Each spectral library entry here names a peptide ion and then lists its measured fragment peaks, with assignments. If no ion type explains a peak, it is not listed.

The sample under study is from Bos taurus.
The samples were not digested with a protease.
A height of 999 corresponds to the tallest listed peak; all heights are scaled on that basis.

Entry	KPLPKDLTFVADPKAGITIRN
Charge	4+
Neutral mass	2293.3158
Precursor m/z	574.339
m/z & Int. & ion \\
120.0805 & 42 & imm. F \\
226.1544 & 108 & b2 \\
339.2373 & 51 & b3 \\
503.2918 & 39 & y4 \\
570.3347 & 33 & b10^2 \\
627.8569 & 81 & y12^2 \\
673.3976 & 81 & y6 \\
744.4357 & 205 & y7 \\
952.5505 & 75 & y9-17 \\
969.5742 & 999 & y9 \\
1155.6459 & 98 & y11 \\
1325.7443 & 510 & b12 \\
1401.7782 & 170 & y13 \\
2166.2183 & 174 & y20 \\
2294.3179 & 496 & precursor \\
//
Est. probability: 0.99

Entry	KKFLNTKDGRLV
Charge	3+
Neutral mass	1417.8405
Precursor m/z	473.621
m/z & Int. & ion \\
101.1072 & 17 & a1 \\
120.0805 & 53 & imm. F \\
129.1018 & 369 & b2^2 \\
257.1961 & 17 & b2 \\
335.6966 & 22 & y6-17^2 \\
430.7690 & 18 & b7^2 \\
444.2908 & 143 & y4 \\
517.3466 & 17 & b4 \\
559.3176 & 422 & y5 \\
636.8748 & 29 & y11-18^2 \\
687.4124 & 197 & y6 \\
732.4376 & 37 & b6 \\
788.4599 & 155 & y7 \\
885.4816 & 15 & y8-17 \\
902.5027 & 221 & y8 \\
1015.5828 & 208 & y9 \\
1144.6349 & 66 & y10-18 \\
1162.6472 & 751 & y10 \\
1273.7263 & 110 & y11-17 \\
1290.7471 & 999 & y11 \\
1418.8400 & 842 & precursor \\
//
Est. probability: 0.99

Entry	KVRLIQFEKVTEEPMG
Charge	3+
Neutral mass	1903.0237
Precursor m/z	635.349
m/z & Int. & ion \\
201.1052 & 23 & internal PM-28 \\
207.0791 & 20 & y2 \\
229.0998 & 31 & internal PM \\
304.1315 & 134 & y3 \\
721.4681 & 16 & b6-17 \\
738.4974 & 33 & b6 \\
885.5633 & 19 & b7 \\
1014.6072 & 41 & b8 \\
1241.7727 & 45 & b10 \\
1324.8026 & 20 & b11-18 \\
1342.8199 & 38 & b11 \\
1453.8447 & 28 & b12-18 \\
1471.8606 & 119 & b12 \\
1572.9033 & 70 & a13 \\
1582.8855 & 152 & b13-18 \\
1600.9008 & 999 & b13 \\
1669.9631 & 70 & a14 \\
1680.9326 & 191 & b14-17 \\
1697.9586 & 989 & b14 \\
1828.9976 & 41 & b15 \\
//
Est. probability: 0.99